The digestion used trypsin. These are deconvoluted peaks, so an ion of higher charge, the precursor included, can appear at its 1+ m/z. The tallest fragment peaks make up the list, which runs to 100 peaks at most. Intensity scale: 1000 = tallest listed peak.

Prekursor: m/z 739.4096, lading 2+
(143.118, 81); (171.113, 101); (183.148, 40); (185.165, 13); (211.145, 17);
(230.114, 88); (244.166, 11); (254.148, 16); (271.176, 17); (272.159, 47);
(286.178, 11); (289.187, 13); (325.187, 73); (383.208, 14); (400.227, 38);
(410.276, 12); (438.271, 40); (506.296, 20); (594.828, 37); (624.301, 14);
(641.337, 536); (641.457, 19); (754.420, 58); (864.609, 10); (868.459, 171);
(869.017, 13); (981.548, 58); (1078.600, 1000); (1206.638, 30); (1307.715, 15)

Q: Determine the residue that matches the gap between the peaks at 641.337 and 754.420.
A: The residue mass of leucine or isoleucine (L/I) is 113.084, which matches the gap of 113.083.

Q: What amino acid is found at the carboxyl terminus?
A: It is arginine (R).

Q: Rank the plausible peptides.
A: AVTQPINIPGSPQR - 0.99

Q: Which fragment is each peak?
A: 400.23 y3 | 641.34 y6 | 754.42 y7 | 868.46 y8 | 981.55 y9 | 1206.64 y11 | 1307.72 y12 | 171.11 b2 | 272.16 b3 | 1078.60 b11 | 383.21 y3-NH3 | 624.30 y6-NH3 | 594.83 y11-H2O++ | 254.15 b3-H2O | 143.12 a2 | 244.17 a3 | 183.15 internal-PI-CO | 211.15 internal-PI | 230.11 internal-TQ | 325.19 internal-PIN | 438.27 internal-PINI

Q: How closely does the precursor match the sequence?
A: -0.2 ppm, based on a calculated m/z of 739.4097.